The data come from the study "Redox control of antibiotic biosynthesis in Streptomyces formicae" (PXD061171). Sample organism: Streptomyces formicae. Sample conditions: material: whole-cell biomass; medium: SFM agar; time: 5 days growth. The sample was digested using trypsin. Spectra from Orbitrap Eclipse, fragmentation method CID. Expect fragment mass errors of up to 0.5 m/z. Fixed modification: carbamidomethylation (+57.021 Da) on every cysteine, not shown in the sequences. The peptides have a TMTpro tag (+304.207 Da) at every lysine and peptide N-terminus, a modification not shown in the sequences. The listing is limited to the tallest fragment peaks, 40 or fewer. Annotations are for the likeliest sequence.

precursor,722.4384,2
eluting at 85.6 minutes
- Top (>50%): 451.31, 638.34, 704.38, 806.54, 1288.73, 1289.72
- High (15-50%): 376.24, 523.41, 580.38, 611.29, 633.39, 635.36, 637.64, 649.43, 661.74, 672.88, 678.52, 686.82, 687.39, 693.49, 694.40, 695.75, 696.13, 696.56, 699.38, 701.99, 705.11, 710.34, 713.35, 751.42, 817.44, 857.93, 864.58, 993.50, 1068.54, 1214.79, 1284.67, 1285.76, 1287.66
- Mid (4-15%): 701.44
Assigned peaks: 451.31 y1 +K, 580.38 y2 +E, 693.49 y3 +L, 806.54 y4 +L, 1068.54 y6 +FD, 376.24 b1 +A, 523.41 b2 +F, 638.34 b3 +D, 751.42 b4 +L, 864.58 b5 +L, 993.50 b6 +E, 713.35 p-H2O++
Plausible peptides:
1) AFDLLEK - 99%
Molecular formula: C55[13C]14H112N10[15N]4O18; Error: -0.5 ppm; Intensity explained: 35%; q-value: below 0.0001; From protein: Putative drug exporters of the RND superfamily (KY5_3366c, A0A291QAA9); Position in protein: 55-61; Stretches of unproven order: none